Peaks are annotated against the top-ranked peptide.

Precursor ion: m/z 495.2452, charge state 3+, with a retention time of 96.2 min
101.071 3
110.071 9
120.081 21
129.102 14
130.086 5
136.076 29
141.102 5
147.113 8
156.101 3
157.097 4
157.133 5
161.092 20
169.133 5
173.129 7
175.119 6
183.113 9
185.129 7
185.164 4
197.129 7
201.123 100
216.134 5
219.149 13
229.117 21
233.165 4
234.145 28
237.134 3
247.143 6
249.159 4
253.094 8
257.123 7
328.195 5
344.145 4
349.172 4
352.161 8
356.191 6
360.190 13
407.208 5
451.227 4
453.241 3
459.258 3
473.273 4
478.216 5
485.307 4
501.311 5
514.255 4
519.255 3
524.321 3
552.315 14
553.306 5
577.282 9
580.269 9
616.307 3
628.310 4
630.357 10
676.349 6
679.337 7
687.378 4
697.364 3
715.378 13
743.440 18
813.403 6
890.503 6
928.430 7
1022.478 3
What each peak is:
y1 +K: 147.113
y2 +S: 234.145
y3 +D: 349.172
y4 +E: 478.216
y5 +V: 577.282
y6 +V: 676.349
y7 +H: 813.403
y7^2: 407.208
y8 +D: 928.430
y9^2 +V: 514.255
y11^2 +DL: 628.310
b2 +DL: 229.117
b3 +D: 344.145
y1-H2O: 129.102
y1-NH3: 130.086
y2-H2O: 216.134
a2: 201.123
internal-VDH: 352.161
internal-VDHV: 451.227
H immonium: 110.071
ID: DLDLVDHVVEDSK (99%)
Share of listed intensity explained: 44%
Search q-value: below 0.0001
Source protein: Enoyl-CoA hydratase (DPMN_170293, A0A9D4DY32)
Position in protein: 174-186

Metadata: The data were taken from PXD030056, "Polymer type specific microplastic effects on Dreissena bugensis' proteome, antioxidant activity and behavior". This sample is of Dreissena rostriformis bugensis origin. Recorded for this sample: material: digestive gland. The protease here was trypsin. Recorded on Q Exactive HF-X.